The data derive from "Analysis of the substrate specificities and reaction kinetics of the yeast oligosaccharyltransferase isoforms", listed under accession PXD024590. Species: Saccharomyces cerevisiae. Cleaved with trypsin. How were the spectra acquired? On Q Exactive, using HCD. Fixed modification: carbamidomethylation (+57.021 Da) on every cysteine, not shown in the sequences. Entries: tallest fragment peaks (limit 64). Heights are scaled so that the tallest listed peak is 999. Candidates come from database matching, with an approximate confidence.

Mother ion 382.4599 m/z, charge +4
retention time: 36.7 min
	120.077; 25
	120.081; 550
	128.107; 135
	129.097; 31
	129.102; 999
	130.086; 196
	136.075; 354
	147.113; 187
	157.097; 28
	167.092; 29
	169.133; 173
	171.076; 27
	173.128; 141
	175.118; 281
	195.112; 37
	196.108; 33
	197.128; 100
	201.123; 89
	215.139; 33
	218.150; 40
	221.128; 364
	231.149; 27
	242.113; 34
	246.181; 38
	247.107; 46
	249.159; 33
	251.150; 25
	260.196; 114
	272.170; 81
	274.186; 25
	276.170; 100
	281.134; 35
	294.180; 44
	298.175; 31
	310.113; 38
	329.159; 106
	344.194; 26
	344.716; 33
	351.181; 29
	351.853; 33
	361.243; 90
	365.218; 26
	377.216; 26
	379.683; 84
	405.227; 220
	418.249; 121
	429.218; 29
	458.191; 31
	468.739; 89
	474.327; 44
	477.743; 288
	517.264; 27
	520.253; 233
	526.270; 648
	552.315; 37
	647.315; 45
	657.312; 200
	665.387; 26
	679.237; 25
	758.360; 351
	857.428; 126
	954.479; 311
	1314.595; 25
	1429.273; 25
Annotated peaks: y1+ (175.12); y2+ (274.19); y3+ (405.23); y4+ (520.25); y5+ (657.31); y5++ (329.16); y6+ (758.36); y6++ (379.68); y7+ (857.43); y7++ (429.22); y8+ (954.48); y8++ (477.74); y9++ (526.27); y9+++ (351.18); b2+ (201.12); y8-H2O++ (468.74); y9-H2O++ (517.26); a2+ (173.13); internal-PV-CO (169.13); internal-PP (195.11); internal-PV (197.13); internal-FK (276.17); internal-PPV (294.18); internal-PVT (298.18); internal-TFK (377.22); internal-PPVTHD (647.32); imm F (120.08)
Peptide call: VTFKPPVTHDMVR
Probability correct: 99%
Also possible: none found
PTMs: none | Formula: C69H111N19O18S | Monoisotopic mass: 1525.8075 Da | Matched intensity: 56% | Bonds covered: 10 of 12 | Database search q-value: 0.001 | Neutral mass: 1525.810 Da | Cleavage: one end was not made by the enzyme